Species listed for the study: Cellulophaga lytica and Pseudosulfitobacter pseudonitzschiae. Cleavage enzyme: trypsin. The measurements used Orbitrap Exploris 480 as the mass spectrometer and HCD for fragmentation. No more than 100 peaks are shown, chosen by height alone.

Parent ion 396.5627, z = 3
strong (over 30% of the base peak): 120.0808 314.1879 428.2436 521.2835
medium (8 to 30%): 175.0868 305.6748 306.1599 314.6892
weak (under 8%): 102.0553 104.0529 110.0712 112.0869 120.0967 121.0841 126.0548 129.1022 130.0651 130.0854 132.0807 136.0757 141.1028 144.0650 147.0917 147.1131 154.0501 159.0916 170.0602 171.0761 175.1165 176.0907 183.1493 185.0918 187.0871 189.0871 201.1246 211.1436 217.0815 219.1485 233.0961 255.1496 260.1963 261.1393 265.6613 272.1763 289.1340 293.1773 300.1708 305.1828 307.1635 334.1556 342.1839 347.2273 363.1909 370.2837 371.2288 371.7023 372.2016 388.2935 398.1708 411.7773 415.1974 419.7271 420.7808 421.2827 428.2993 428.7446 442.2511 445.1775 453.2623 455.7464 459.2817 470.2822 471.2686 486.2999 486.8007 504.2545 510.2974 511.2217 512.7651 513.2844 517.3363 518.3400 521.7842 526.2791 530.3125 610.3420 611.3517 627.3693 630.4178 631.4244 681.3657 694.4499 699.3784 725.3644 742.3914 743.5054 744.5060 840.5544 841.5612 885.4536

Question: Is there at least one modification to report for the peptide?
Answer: No, there is none to report.

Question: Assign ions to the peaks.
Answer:
y1 147.1131
y2 260.1963
y3 388.2935
y4 517.3363
y5 630.4178
y6 743.5054
y7 840.5544
y7(2+) 420.7808
y8(2+) 486.2999
b2 217.0815
b4 445.1775
b9(2+) 521.2835
y1-H2O 129.1022
y1-NH3 130.0854
y3-H2O 370.2837
y7-H2O(2+) 411.7773
a2 189.0871
immonium E 102.0553
immonium M 104.0529
y7(2+) M+1 421.2827
y8(2+) M+1 486.8007
y4 M+1 518.3400
b9(2+) M+1 521.7842
y5 M+1 631.4244
y6 M+1 744.5060
y7 M+1 841.5612

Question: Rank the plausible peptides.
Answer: SEMPLIEKLK
Match confidence: 0.99

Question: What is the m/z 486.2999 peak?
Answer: m/z 486.2999, ion y8(2+), the last 8 residues (MPLIEKLK), charge 2+.

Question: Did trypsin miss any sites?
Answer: No cut occurred after K8, so the count is 1.

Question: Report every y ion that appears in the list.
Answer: y1, y2, y3, y4, y5, y6, y7 and y8.